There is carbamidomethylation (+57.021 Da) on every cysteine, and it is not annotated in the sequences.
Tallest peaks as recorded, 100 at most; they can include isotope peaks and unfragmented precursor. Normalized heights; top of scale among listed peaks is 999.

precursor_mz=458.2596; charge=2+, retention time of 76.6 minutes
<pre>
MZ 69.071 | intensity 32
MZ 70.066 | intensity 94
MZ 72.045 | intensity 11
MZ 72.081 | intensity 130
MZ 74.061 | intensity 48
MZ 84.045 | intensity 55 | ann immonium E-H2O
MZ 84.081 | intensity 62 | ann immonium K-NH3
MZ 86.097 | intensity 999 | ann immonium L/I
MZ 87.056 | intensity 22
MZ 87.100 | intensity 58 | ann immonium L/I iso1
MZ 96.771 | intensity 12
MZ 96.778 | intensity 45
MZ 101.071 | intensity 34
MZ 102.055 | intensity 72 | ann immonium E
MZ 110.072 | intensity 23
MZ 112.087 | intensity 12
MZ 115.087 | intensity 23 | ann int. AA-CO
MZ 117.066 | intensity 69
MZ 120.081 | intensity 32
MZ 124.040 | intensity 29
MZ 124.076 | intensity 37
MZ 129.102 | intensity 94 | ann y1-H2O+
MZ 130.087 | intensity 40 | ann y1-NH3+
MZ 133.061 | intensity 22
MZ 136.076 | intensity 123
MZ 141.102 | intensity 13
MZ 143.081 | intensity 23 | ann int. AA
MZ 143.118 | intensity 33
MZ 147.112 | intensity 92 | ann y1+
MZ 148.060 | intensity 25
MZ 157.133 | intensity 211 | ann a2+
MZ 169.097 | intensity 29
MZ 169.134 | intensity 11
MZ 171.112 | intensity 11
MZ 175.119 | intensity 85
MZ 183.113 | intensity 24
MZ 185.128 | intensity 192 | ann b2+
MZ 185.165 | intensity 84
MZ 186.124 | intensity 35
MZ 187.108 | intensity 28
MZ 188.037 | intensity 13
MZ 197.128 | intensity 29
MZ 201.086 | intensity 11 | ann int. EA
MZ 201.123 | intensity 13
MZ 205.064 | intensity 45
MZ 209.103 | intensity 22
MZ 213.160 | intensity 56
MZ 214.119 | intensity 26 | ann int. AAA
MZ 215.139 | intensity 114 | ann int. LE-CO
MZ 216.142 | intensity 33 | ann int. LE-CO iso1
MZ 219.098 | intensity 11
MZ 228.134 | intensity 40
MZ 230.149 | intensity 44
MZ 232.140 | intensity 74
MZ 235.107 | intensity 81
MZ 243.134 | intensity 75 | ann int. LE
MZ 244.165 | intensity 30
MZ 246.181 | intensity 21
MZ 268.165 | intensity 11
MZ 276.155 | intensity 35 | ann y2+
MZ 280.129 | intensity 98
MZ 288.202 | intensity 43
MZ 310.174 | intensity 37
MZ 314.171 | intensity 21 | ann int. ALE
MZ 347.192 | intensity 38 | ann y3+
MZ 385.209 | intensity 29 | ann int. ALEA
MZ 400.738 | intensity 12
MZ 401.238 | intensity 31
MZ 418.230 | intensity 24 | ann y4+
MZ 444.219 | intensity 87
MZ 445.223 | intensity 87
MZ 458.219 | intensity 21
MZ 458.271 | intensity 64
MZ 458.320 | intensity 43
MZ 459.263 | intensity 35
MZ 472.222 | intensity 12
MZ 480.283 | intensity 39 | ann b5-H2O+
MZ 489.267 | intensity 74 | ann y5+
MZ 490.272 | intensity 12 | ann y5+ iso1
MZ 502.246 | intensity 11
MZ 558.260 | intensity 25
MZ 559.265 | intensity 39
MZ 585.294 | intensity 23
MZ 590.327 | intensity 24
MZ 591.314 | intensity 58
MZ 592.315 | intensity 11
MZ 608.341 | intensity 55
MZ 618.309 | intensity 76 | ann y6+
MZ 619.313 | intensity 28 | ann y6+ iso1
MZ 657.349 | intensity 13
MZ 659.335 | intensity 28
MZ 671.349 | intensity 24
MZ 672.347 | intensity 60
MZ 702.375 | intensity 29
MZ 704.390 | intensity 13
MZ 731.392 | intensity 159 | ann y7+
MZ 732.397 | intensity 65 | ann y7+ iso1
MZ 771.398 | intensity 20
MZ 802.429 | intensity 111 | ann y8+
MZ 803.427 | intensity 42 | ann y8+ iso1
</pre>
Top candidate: IALEAAAEK (high, 99%)
PTMs: none | Formula: C40H70N10O14 | Monoisotopic mass: 914.5073 Da | Explained intensity: 53% | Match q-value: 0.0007

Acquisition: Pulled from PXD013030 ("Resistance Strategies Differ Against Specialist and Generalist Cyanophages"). Recorded for this sample: organism: Synechococcus; treatment: cyanophage infection. The protease used was trypsin. The spectra come from Q Exactive, and fragmentation was by HCD.